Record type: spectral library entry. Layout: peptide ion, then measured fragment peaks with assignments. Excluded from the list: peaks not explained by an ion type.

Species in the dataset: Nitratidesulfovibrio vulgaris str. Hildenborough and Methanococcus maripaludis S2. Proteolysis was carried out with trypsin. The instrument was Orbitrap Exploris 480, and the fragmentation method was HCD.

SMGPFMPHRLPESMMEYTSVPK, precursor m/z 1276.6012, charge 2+
129.103/0.11 = y1-H2O
147.113/0.09 = y1
226.156/0.13 = y2-H2O
244.167/1.00 = y2
343.236/0.10 = y3
430.269/0.12 = y4
531.318/0.09 = y5
651.265/0.10 = b6
694.383/0.09 = y6
799.872/0.09 = b14^2+
865.391/0.13 = b15^2+
929.914/0.50 = b16^2+
1011.449/0.32 = b17^2+
1041.483/0.09 = b9
1052.968/0.19 = b18-H2O^2+
1061.977/0.22 = b18^2+
1096.491/0.57 = b19-H2O^2+
1096.980/0.86 = b19-NH3^2+
1105.499/0.23 = b19^2+
1146.017/0.70 = b20-H2O^2+
1154.569/0.19 = b10
1155.031/0.24 = b20^2+
1155.528/0.47 = b20^2+ iso1
1267.603/0.10 = parent-H2O^2+
1268.101/0.21 = parent-NH3^2+
Assignment confidence: 99%

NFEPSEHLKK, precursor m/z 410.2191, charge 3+
102.056/0.15 = immonium E
110.072/0.19 = immonium H
120.081/0.28 = immonium F
129.103/0.31 = y1-H2O
130.087/0.14 = y1-NH3
147.113/0.27 = y1
234.125/0.27 = a2
245.093/0.19 = b2-NH3
262.121/0.06 = b2
275.208/0.07 = y2
371.218/0.07 = y6^2+
419.745/1.00 = y7^2+
475.261/0.44 = y8-H2O^2+
525.353/0.09 = y4
564.278/0.10 = PSEHL internal
692.376/0.08 = PSEHLK internal
741.428/0.20 = y6
838.480/0.13 = y7
Assignment confidence: 99%